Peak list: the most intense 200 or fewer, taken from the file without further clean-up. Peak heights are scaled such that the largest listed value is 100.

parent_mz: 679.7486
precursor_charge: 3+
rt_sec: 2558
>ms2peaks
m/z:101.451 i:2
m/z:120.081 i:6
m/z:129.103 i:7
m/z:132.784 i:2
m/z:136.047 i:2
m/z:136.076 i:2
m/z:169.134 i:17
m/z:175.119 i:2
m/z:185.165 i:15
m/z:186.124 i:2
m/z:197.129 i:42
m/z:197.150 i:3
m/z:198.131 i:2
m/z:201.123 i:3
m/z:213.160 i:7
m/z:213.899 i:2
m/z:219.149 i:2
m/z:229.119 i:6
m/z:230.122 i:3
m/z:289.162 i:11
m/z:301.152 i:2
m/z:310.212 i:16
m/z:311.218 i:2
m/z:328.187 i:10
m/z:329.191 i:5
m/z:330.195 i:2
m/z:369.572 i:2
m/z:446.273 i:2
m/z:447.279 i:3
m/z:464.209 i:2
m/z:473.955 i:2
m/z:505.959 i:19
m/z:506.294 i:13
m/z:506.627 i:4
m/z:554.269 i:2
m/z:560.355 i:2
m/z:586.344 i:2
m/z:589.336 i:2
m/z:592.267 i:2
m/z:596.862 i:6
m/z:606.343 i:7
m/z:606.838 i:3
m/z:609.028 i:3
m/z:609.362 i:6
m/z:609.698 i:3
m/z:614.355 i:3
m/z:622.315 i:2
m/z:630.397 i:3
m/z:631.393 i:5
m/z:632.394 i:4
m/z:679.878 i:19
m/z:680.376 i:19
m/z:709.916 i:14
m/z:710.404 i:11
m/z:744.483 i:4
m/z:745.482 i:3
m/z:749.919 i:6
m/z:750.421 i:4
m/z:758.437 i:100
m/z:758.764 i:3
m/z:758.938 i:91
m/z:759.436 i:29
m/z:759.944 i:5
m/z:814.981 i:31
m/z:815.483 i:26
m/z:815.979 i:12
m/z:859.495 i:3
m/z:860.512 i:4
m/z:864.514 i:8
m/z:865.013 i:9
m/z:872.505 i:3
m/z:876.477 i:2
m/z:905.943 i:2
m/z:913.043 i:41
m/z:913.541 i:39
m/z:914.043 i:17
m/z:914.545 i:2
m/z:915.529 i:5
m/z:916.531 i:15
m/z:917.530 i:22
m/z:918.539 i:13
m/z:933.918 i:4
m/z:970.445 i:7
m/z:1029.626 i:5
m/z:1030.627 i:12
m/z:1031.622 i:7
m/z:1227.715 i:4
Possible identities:
* VIPVIPPELRPLVPLDGGR, 0.90
Theoretical neutral mass: 2036.2146 Da; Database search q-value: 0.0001; Precursor neutral mass: 2036.224 Da
Assigned peaks: 758.44 = y(14)^2, 758.94 = y(14)^2 iso1, 197.13 = int. PV, 913.04 = y(17)^2, 913.54 = y(17)^2 iso1, 814.98 = y(15)^2, 759.44 = y(14)^2 iso2, 815.48 = y(15)^2 iso1, 914.04 = y(17)^2 iso2, 169.13 = int. PV-CO, 310.21 = b(3), 185.17 = a(2), 709.92 = y(13)^2, 815.98 = y(15)^2 iso2, 289.16 = y(3), 865.01 = y(16)^2 iso1, 864.51 = y(16)^2, 213.16 = b(2), 749.92 = y(14)-NH3^2, 229.12 = int. LD, 596.86 = y(11)^2, 609.36 = y(17)^3 iso1, 759.94 = y(14)^2 iso3, 750.42 = y(14)-NH3^2 iso1, 609.70 = y(17)^3 iso2, 201.12 = int. LD-CO, 609.03 = y(17)^3, 914.55 = y(17)^2 iso3, 311.22 = b(3) iso1, 175.12 = y(1), 198.13 = int. PV iso1

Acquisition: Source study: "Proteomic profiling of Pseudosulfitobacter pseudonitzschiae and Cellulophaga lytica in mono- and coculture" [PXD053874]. The study's record names Cellulophaga lytica and Pseudosulfitobacter pseudonitzschiae. Sample conditions: material: cells from agar colonies; medium: RMAR agar (1.2% agar). Peptides were generated by digestion with trypsin. The instrument in this experiment was Orbitrap Exploris 480; ions were fragmented by HCD.